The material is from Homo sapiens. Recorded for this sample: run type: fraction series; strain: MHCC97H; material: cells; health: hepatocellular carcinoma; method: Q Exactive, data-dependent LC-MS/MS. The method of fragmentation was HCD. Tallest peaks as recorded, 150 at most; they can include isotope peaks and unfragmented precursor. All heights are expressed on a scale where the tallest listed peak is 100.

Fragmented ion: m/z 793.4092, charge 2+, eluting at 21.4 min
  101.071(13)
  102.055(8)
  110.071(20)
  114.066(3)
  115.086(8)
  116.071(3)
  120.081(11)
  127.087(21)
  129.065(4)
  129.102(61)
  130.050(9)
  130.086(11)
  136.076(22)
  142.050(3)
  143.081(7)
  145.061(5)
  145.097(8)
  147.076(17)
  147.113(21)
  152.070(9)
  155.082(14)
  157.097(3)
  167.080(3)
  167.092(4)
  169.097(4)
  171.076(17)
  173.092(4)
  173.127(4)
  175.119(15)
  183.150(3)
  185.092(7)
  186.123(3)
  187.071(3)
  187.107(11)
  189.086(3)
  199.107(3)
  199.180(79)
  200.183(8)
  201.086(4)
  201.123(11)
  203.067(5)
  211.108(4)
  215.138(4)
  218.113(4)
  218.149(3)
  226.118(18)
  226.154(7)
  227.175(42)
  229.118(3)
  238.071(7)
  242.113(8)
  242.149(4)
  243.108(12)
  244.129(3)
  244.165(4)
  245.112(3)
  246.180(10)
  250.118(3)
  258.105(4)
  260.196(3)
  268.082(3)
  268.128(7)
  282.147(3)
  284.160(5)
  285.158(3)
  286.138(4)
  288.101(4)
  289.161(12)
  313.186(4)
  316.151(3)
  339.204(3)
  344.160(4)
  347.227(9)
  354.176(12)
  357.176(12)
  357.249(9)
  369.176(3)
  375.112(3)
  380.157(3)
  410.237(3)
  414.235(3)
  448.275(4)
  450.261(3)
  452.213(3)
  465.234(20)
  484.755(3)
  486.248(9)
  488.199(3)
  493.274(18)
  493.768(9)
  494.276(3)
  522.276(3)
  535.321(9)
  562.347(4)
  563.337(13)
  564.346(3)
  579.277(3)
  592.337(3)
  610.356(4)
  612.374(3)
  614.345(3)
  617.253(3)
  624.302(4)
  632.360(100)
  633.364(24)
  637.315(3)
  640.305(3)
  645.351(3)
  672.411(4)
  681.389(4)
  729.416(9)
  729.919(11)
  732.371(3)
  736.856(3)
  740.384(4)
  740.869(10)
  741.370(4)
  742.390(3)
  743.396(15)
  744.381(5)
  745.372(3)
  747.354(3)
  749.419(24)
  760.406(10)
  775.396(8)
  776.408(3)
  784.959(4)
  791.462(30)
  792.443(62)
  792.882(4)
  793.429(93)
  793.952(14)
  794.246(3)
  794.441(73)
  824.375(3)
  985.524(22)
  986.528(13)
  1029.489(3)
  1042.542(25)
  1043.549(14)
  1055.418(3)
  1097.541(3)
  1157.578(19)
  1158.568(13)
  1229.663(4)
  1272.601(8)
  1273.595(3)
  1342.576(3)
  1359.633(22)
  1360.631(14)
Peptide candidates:
- ILSDN(+0.98)GPQQPSTTVK	99%
Molecular formula: C67H112N18O26
Error: +2.7 ppm
Source protein: Erbin (ERBIN, Q96RT1)
Protein positions: 886-900
Protein's organism: Homo sapiens
Observed mass: 1584.804 Da
Order not shown by the fragments: P7-Q8, P10-S11
Identified fragments:
m/z 632.36: y6
m/z 199.18: a2
m/z 129.10: y1-18
m/z 227.18: b2
m/z 1042.54: y10
m/z 633.36: y6+i
m/z 985.52: y9
m/z 1359.63: y13
m/z 147.11: y1
m/z 1157.58: y11
m/z 493.27: y9^2
m/z 743.40: y7-17
m/z 1360.63: y13+i
m/z 1043.55: y10+i
m/z 986.53: y9+i
m/z 101.07: Q immonium
m/z 354.18: int. PQQ
m/z 130.09: y1-17
m/z 760.41: y7
m/z 246.18: y2
m/z 347.23: y3
m/z 1272.60: y12
m/z 200.18: a2+i
m/z 268.13: int. PST-18
m/z 448.28: y4
m/z 286.14: int. PST
m/z 614.35: y6-18
m/z 1273.60: y12+i
m/z 375.11: int. SDN(+0.98)G
m/z 484.76: y9-17^2
m/z 736.86: y14^2
m/z 316.15: int. LSD